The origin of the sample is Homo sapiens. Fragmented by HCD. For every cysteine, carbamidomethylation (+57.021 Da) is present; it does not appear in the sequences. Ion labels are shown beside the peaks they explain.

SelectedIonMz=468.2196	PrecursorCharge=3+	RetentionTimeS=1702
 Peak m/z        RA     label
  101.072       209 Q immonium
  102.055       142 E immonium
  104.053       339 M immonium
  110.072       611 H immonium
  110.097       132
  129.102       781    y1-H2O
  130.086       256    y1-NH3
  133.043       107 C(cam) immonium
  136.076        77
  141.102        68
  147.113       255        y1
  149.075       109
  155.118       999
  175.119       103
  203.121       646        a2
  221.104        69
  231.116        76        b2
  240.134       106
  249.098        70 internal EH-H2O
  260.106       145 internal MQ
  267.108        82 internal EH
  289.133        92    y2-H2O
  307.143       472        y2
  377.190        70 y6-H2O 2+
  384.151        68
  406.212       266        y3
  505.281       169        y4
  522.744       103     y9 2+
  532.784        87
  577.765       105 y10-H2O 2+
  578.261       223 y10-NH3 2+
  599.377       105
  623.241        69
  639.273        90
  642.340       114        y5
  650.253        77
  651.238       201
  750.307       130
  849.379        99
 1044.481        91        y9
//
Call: VMQGTDEHVVCK
Confidence: 0.99
PTMs: only the fixed ones | Molecular formula: C57H95N17O20S2 | Calculated monoisotopic mass: 1401.6381 Da | Protein match: Immunoglobulin heavy constant mu (IGHM, P01871) | Organism: Homo sapiens | Observed mass: 1401.637 Da | Order not shown by the fragments: V1-M2, G4-E7